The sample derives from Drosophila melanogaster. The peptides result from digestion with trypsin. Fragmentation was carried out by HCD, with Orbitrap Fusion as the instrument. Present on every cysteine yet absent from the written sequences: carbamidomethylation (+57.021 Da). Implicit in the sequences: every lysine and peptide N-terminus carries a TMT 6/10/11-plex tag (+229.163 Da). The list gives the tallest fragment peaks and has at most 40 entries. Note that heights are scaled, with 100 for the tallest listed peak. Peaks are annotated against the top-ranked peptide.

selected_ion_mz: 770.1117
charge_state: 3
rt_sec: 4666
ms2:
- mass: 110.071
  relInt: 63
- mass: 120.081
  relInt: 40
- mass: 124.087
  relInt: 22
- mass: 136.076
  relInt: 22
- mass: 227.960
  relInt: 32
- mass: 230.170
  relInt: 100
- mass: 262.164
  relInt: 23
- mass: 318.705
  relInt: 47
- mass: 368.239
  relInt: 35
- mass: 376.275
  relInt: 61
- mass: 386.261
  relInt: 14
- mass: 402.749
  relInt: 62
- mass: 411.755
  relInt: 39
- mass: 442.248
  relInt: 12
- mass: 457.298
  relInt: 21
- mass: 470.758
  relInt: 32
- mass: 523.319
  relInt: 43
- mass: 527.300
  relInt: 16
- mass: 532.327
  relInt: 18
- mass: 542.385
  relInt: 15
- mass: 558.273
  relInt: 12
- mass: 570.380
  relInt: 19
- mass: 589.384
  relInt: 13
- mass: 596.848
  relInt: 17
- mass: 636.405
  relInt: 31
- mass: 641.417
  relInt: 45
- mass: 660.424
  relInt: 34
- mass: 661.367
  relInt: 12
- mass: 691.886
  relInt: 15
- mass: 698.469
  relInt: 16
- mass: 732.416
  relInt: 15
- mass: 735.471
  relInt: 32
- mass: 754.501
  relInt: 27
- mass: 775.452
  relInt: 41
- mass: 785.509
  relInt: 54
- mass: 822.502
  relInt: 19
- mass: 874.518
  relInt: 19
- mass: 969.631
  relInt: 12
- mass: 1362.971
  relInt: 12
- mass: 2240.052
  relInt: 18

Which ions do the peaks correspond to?
110.07 imm(H); 230.17 tag ion; 262.16 b3(2+); 318.71 b4(2+); 368.24 b5(2+); 376.28 y1; 386.26 b2; 402.75 b6-H2O(2+); 411.76 b6(2+); 523.32 b3; 532.33 b9(2+); 596.85 b10(2+); 636.41 b4; 660.42 y4; 661.37 b11(2+); 735.47 b5; 775.45 y5; 822.50 b6; 874.52 y6

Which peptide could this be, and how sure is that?
GVHLVSIGAEEIVDGNLK (99%)

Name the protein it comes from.
Alpha-actinin, sarcomeric (Actn, P18091), residues 107 to 124.

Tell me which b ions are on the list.
b2, b3, b4, b5, b6, b9, b10 and b11.